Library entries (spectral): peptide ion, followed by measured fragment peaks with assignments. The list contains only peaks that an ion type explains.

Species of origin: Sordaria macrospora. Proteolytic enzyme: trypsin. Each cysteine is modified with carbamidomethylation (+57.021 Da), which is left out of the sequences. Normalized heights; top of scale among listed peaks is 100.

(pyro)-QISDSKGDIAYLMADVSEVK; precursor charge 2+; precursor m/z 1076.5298
216.133|22 (int. SK)
228.169|5 (y2-H2O)
246.181|24 (y2)
290.098|6 (int. SDS)
462.254|20 (y4)
514.211|10 (b5)
561.321|37 (y5)
637.819|8 (b12(2+))
676.351|17 (y6)
747.387|32 (y7)
814.346|42 (b8)
863.440|17 (y16(2+))
878.422|37 (y8)
927.429|13 (b9)
980.454|8 (b10-H2O)
991.505|28 (y9)
998.476|16 (b10)
1067.514|13 (precursor-H2O(2+))
1154.567|50 (y10)
1161.532|24 (b11)
1225.609|71 (y11)
1274.626|14 (b12)
1338.683|31 (y12)
1453.716|10 (y13)
1510.737|100 (y14)
1591.734|14 (b15)
Certainty: near certain

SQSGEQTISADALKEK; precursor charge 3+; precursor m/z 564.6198
129.102|14 (y1-H2O)
145.061|4 (int. SG)
147.113|5 (y1)
159.076|6 (int. SA)
173.128|4 (int. IS-CO)
187.071|5 (int. GE)
188.103|3 (a2)
198.089|5 (b2-H2O)
199.071|10 (b2-NH3)
201.124|5 (int. IS)
216.098|35 (b2)
258.109|5 (int. EQ)
258.145|5 (y2-H2O)
274.103|11 (int. SGE)
276.156|6 (y2)
303.130|4 (b3)
315.129|3 (int. GEQ)
345.140|5 (int. SADA)
402.162|6 (int. QSGE)
404.250|12 (y3)
517.336|6 (y4)
588.375|13 (y5)
593.333|4 (y11-H2O(2+))
593.824|5 (y11-NH3(2+))
695.368|4 (y13(2+))
700.291|8 (b7-H2O)
703.402|14 (y6)
718.295|5 (b7)
774.437|20 (y7)
843.466|3 (y8-H2O)
861.468|100 (y8)
974.553|27 (y9)
1075.604|22 (y10)
1458.735|9 (y14-H2O)
1476.751|28 (y14)
1587.794|3 (y15-NH3)
Certainty: near certain

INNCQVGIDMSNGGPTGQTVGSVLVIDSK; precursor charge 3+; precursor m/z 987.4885
216.134|6 (y2-H2O)
228.134|9 (b2)
234.145|38 (y2)
286.140|3 (int. GID)
325.150|2 (b3-NH3)
342.176|8 (b3)
349.172|51 (y3)
357.214|5 (int. GSVL)
384.186|8 (int. PTGQ)
389.123|3 (int. NNC)
403.139|8 (int. NCQ)
462.256|62 (y4)
474.211|2 (a4)
485.177|3 (b4-NH3)
502.207|13 (b4)
517.182|7 (int. NNCQ)
561.323|33 (y5)
613.239|6 (b5-NH3)
630.263|9 (b5)
674.407|38 (y6)
701.341|3 (a6)
712.305|17 (b6-NH3)
729.337|23 (b6)
769.329|11 (b7-NH3)
773.473|8 (y7)
779.419|4 (y16(2+))
786.350|11 (b7)
860.511|17 (y8)
882.414|16 (b8-NH3)
899.437|13 (b8)
917.529|100 (y9)
1014.462|7 (b9)
1016.604|41 (y10)
1117.650|51 (y11)
1145.496|5 (b10)
1215.515|3 (b11-NH3)
1228.667|6 (y12-NH3)
1245.703|9 (y12)
1285.688|3 (y13-NH3)
1302.713|33 (y13)
1443.591|3 (b14-NH3)
1483.782|3 (y15-NH3)
1500.812|27 (y15)
1557.824|5 (y16)
1614.845|3 (y17)
Certainty: near certain

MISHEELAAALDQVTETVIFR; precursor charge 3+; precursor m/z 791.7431
175.119|8 (y1)
183.113|1 (int. IS-H2O)
185.128|4 (int. LA)
201.123|2 (int. IS)
217.137|1 (a2)
229.118|5 (int. LD)
231.098|2 (int. TE)
244.093|8 (int. DQ)
300.155|4 (int. ALD)
305.161|2 (y2-NH3)
322.187|9 (y2)
357.178|4 (int. LDQ)
371.193|2 (int. AALD)
418.246|1 (y3-NH3)
431.213|1 (int. VTET)
435.272|12 (y3)
456.219|2 (b8(2+))
534.341|7 (y4)
583.799|2 (b11(2+))
598.264|4 (b5)
635.388|21 (y5)
727.308|10 (b6)
764.431|19 (y6)
812.396|1 (a7)
840.393|15 (b7)
847.462|4 (y7-H2O)
865.478|100 (y7)
893.422|2 (b8-H2O)
911.429|31 (b8)
964.549|31 (y8)
982.466|52 (b9)
1025.504|1 (a10)
1053.500|56 (b10)
1075.580|10 (y9-NH3)
1092.604|15 (y9)
1166.592|9 (b11)
1190.601|3 (y10-NH3)
1207.628|20 (y10)
1281.611|10 (b12)
1409.664|2 (b13)
Certainty: near certain

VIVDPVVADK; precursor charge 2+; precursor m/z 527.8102
84.081|3 (Imm-K-NH3)
86.097|50 (Imm-L/I)
129.102|6 (y1-H2O)
130.086|2 (y1-NH3)
147.113|5 (y1)
169.133|4 (int. PV-CO)
185.164|100 (a2)
187.107|2 (int. VD-CO)
197.128|7 (int. PV)
213.159|43 (b2)
215.102|3 (int. VD)
262.139|4 (y2)
296.197|6 (int. PVV)
312.155|7 (int. VDP)
312.229|1 (b3)
314.685|4 (y6(2+))
328.186|1 (int. IVD)
333.176|11 (y3)
367.234|4 (int. PVVA)
411.225|10 (int. VDPV)
432.245|14 (y4)
482.260|7 (int. PVVAD)
531.307|1 (y5)
628.366|59 (y6)
743.397|19 (y7)
842.460|42 (y8)
Certainty: near certain

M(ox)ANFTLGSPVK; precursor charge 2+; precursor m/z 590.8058
84.081|6 (Imm-K-NH3)
86.097|14 (Imm-L/I)
87.056|4 (Imm-N)
120.081|9 (Imm-F)
129.102|14 (y1-H2O)
130.087|11 (y1-NH3)
147.113|35 (y1)
155.082|14 (b2-CH4SO)
169.134|9 (int. PV-CO)
191.085|100 (a2)
197.129|8 (int. PV)
215.139|2 (int. TL)
219.080|98 (b2)
234.124|6 (int. NF-CO)
246.180|4 (y2)
262.120|5 (int. NF)
269.124|14 (b3-CH4SO)
316.095|7 (b3-NH3)
325.224|7 (y3-H2O)
333.122|31 (b3)
343.233|78 (y3)
416.192|4 (b4-CH4SO)
430.267|19 (y4)
452.194|7 (a4)
469.276|11 (y5-H2O)
480.191|13 (b4)
487.288|70 (y5)
558.804|22 (precursor-CH4SO(2+))
581.800|4 (precursor-H2O(2+))
582.284|4 (precursor-NH3(2+))
600.374|55 (y6)
701.420|85 (y7)
830.475|12 (y8-H2O)
848.489|70 (y8)
944.517|9 (y9-H2O)
945.499|9 (y9-NH3)
962.531|96 (y9)
1033.563|28 (y10)
Certainty: near certain